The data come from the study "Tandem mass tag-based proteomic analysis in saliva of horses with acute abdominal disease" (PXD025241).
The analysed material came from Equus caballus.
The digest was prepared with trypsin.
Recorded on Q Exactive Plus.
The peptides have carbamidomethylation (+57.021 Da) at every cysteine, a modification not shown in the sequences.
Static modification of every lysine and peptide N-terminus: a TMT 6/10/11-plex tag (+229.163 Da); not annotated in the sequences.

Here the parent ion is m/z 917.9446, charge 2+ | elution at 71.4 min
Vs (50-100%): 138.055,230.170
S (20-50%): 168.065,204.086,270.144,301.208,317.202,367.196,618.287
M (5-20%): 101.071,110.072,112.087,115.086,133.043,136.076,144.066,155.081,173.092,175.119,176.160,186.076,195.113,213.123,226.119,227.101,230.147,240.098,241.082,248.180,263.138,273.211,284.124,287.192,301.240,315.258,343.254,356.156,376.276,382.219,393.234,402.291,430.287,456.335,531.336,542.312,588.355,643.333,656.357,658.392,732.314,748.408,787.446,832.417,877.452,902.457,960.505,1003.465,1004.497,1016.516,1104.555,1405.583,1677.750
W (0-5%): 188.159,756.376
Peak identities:
ion	m/z
imm(R-NH3)	112.087
imm(C(cam))	133.043
imm(Y)	136.076
y1	175.119
cleaved tag	230.170
b1	317.202
a2	402.291
b2	430.287
b3	531.336
b4	588.355
y5	732.314
b6	832.417
y8	1003.465
b8	1004.497
ID: SLTGEDTAVYYCAR, probability 85%
Modified residues: only the fixed ones | Matched intensity: 28% | Bond coverage: 8 of 13 | Cleavage: one end was not made by the enzyme | Residues the ladder does not order: E5-D6, T7-A8, Y10-A13